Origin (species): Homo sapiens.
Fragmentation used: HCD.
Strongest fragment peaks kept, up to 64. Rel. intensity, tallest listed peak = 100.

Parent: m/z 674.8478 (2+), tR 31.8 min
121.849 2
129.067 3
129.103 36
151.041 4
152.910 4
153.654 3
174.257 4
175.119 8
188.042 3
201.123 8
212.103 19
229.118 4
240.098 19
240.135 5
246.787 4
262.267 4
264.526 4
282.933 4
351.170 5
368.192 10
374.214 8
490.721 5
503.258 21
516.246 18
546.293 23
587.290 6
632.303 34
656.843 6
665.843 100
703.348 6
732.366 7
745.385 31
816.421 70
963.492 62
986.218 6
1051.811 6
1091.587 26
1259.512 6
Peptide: QEKFALEEAQR - confident, 99%
Modified residues: none; Formula: C58H93N17O20; Theoretical neutral mass: 1347.6783 Da; Mass error: +2.1 ppm; Source protein: Oxysterol-binding protein-related protein 5 (OSBPL5, Q9H0X9); Position in protein: 668-678; Organism: Homo sapiens; Measured neutral mass: 1347.681 Da; Order taken from the database: Q1-E2, A9-Q10
Peak labels:
| m/z | ion |
|---|---|
| 175.119 | y1 |
| 374.214 | y3 |
| 503.258 | y4 |
| 632.303 | y5 |
| 745.385 | y6 |
| 816.421 | y7 |
| 963.492 | y8 |
| 1091.587 | y9 |
| 546.293 | y9²⁺ |
| 240.098 | b2-H2O |
| 368.192 | b3-H2O |
| 516.246 | b4-NH3 |
| 665.843 | precursor-H2O²⁺ |